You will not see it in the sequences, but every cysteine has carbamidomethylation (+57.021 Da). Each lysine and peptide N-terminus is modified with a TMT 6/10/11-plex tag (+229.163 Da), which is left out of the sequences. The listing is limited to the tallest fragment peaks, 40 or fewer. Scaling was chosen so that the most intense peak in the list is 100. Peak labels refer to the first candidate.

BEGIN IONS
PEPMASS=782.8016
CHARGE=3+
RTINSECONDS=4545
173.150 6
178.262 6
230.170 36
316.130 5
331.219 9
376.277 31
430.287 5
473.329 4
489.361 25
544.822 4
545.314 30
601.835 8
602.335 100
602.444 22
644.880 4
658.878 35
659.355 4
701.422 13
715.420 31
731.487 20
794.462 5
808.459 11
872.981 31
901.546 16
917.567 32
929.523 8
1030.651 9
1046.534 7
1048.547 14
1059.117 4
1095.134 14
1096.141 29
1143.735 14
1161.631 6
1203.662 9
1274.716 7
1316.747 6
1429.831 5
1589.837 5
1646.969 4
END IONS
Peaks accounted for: 376.28 is y1 +K, 489.36 is y2 +L, 602.44 is y3 +I, 731.49 is y4 +E, 917.57 is y5 +W, 1030.65 is y6 +I, 1143.74 is y7 +L, 901.55 is y11^2, 331.22 is b1 +T, 430.29 is b2 +V, 545.31 is b3 +D, 602.34 is b4 +G, 544.82 is b6^2 +KE, 1203.66 is b7 +D, 1316.75 is b8 +L, 658.88 is b8^2, 1429.83 is b9 +I, 715.42 is b9^2, 808.46 is b10^2 +W, 872.98 is b11^2 +E, 929.52 is b12^2 +I, 316.13 is int(WE), 659.36 is int(DGKE), 230.17 is intact tag
Candidate: TVDGKEDLIWEILK
Est. probability: 99%
Molecular formula: C100[13C]12H183N20[15N]3O30
Matched intensity: 79%
Bond coverage: 12 of 13
Residues whose order the peaks leave open: K5-E6

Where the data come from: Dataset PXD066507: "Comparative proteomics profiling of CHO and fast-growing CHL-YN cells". Species sampled: Cricetulus griseus. Protease for the digest: trypsin. The mass spectrometer used was Orbitrap Fusion Lumos, with HCD as the fragmentation method.